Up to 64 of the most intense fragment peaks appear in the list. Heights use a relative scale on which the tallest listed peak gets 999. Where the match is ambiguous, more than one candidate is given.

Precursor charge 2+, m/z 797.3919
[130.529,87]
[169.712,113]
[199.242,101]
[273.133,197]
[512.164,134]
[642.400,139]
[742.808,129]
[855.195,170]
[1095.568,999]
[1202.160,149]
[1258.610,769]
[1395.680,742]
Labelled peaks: y11 at 1095.568, y12 at 1258.610, y13 at 1395.680
Candidates: {"TPHYGSATPLHEGAR": 0.60}
Observed mass: 1592.769 Da

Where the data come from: Species listed for the study: Spodoptera frugiperda and Trichoplusia ni. Sample conditions: strain: High Five; material: cells; extract: tryptic peptides, high pH reversed-phase prefractionated; method: MaxQuant Andromeda peak list, HCD FTMS. Cleaved with trypsin. Fragment peaks have been charge-reduced to 1+ wherever their charge could be determined.